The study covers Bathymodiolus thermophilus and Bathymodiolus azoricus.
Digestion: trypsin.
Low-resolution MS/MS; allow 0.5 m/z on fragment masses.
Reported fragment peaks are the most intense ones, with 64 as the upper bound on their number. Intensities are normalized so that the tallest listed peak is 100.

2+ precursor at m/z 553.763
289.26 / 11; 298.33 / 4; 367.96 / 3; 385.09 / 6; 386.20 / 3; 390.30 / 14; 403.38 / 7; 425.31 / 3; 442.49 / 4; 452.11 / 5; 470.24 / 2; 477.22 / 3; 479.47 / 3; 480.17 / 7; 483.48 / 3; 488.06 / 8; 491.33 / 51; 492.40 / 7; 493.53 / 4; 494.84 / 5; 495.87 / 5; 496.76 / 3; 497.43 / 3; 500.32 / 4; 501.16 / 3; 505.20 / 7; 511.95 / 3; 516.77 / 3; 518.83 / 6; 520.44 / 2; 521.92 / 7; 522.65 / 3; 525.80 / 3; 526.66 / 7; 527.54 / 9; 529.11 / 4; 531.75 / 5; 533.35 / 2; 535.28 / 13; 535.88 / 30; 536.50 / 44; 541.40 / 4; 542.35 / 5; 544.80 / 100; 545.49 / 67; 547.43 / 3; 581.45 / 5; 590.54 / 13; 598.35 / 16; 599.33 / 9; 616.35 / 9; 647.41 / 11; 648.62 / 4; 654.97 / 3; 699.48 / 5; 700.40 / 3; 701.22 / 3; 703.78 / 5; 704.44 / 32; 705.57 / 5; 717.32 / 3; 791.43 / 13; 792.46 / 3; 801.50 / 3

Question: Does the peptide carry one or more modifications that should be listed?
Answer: No reportable modification.

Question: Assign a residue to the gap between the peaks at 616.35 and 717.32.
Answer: The two peaks differ by 100.97; this matches threonine (T), residue mass 101.05.

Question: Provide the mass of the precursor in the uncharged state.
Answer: 1105.511 Da, where the mass equals 2 times (m/z − 1.00728).

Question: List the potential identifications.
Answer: GGSNSGGVTTNR (very high)

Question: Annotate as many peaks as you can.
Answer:
289.26 → y2
390.30 → y3
491.33 → y4
590.54 → y5
647.41 → y6
704.44 → y7
791.43 → y8
616.35 → b8
717.32 → b9
500.32 → b7-NH3
598.35 → b8-H2O
801.50 → b10-NH3
544.80 → prec-H2O(2+)
492.40 → y4 isotope
705.57 → y7 isotope
792.46 → y8 isotope

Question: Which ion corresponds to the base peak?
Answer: m/z 544.80 corresponds to prec-H2O(2+), i.e. the whole peptide after loss of water.

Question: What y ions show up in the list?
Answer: y2, y3, y4, y5, y6, y7 and y8.

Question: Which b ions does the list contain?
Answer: b8 and b9.